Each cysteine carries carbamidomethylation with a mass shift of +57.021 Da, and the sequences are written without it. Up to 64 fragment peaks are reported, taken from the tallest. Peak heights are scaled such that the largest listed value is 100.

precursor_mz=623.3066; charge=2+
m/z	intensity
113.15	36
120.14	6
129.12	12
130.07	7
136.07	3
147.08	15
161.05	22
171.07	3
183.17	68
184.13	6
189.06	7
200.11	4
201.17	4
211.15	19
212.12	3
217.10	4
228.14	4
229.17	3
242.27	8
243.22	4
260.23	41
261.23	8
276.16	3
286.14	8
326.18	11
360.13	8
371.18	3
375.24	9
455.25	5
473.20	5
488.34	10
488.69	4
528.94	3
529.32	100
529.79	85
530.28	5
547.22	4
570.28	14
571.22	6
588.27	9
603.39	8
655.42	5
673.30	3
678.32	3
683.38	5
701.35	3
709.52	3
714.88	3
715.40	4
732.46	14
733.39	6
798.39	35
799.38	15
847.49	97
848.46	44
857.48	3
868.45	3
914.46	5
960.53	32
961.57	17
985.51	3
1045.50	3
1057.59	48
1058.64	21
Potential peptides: {"GMPIDEDIDLK": 0.99}
Formula: C53H88N12O20S; Calculated monoisotopic mass: 1244.5959 Da; Intensity explained: 55%; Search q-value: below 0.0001; Protein match: AAA family ATPase, CDC48 subfamily (Nmar_1223, A9A5W4); Protein positions: 362-372
Explained peaks:
147.08,y1 +K
260.23,y2 +L
375.24,y3 +D
488.34,y4 +I
603.39,y5 +D
732.46,y6 +E
847.49,y7 +D
960.53,y8 +I
1057.59,y9 +P
529.32,y9^2+
189.06,b2 +GM
286.14,b3 +P
129.12,y1-H2O
242.27,y2-H2O
715.40,y6-NH3
171.07,b2-H2O
161.05,a2
371.18,a4
733.39,y6 isotope
848.46,y7 isotope
961.57,y8 isotope
1058.64,y9 isotope

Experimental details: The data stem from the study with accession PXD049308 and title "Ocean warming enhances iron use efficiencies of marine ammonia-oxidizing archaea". Organism: Nitrosopumilus maritimus SCM1. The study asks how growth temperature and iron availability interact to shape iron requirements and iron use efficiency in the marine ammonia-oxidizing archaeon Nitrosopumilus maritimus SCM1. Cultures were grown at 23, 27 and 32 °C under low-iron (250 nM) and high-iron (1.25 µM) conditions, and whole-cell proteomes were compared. Experimental condition: strain: SCM1; material: whole cells; medium: trace metal clean medium with 1 mM ammonia. The sample was digested using trypsin. Measurements were performed with Orbitrap Fusion as the instrument. The fragment scans are low resolution (about ±0.5 m/z).